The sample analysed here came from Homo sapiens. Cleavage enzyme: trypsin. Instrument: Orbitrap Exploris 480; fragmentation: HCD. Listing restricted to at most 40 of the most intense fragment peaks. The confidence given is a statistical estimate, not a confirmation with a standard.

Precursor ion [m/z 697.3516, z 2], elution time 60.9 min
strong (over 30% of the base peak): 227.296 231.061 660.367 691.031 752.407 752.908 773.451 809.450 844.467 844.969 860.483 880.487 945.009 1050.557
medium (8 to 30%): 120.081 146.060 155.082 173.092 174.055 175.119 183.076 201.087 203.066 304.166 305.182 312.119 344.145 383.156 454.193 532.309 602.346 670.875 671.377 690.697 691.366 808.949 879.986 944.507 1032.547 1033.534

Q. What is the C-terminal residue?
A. Lysine (K).

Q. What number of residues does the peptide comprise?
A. It contains 12 residues.

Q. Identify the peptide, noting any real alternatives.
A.
* DDLW[+3.9949]SIQNLGTK: 0.90

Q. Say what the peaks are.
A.
  305.182 y3
  532.309 y5
  660.367 y6
  773.451 y7
  860.483 y8
  1050.557 y9
  231.061 b2
  344.145 b3
  1032.547 y9-H2O
  1033.534 y9-NH3
  203.066 a2

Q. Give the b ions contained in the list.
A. b2 and b3.

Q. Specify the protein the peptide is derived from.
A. Integrin beta-3 (ITGB3, P05106), residues 152 to 163.

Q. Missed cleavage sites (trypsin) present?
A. Count: 0.

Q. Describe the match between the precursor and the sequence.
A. Against the calculated m/z of 697.3515, the error is +0.1 ppm.